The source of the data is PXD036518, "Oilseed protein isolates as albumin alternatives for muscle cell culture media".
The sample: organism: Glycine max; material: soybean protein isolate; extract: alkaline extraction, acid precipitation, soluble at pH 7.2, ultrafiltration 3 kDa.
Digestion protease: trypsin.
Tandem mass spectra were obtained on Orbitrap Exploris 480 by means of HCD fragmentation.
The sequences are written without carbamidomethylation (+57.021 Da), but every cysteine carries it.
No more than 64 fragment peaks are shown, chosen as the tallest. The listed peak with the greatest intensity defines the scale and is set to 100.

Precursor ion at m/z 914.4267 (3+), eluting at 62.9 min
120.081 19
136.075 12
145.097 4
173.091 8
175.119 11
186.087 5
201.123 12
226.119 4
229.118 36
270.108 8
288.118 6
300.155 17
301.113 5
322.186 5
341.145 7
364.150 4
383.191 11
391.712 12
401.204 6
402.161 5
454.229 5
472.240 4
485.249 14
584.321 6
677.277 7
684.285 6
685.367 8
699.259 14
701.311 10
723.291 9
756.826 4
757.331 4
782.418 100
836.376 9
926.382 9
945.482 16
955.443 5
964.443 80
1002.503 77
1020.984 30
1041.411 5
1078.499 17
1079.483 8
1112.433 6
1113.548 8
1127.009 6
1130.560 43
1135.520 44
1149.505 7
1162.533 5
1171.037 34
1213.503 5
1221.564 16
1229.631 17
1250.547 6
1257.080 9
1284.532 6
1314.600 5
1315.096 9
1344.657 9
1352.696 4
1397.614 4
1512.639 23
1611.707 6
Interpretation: LDATANDIPSETFDVQGYPTVYFR with a sodium ion in place of a proton (+21.982 Da) (unlocalised) (prob. 0.90)
Interpreted peaks:
175.12	y1
322.19	y2
485.25	y3
584.32	y4
685.37	y5
782.42	y6
391.71	y6^2
945.48	y7
1002.50	y8
1130.56	y9
1229.63	y10
1344.66	y11
964.44	y16^2
1020.98	y17^2
1078.50	y18^2
1135.52	y19^2
1171.04	y20^2
1221.56	y21^2
1257.08	y22^2
1314.60	y23^2
229.12	b2
300.16	b3
401.20	b4
472.24	b5
701.31	b7
1149.51	b11
1250.55	b12
1397.61	b13
1512.64	b14
1611.71	b15
955.44	y16-H2O^2
1127.01	y19-NH3^2
1162.53	y20-NH3^2
383.19	b4-H2O
454.23	b5-H2O
684.29	b7-NH3
201.12	a2
145.10	internal AT-CO
173.09	internal AT
186.09	internal AN
270.11	internal DAT-H2O
288.12	internal DAT
301.11	internal AND
364.15	internal TFD
402.16	internal TAND
699.26	internal PSE(na)TFD
120.08	F immonium
136.08	Y immonium
1315.10	y23^2 M+1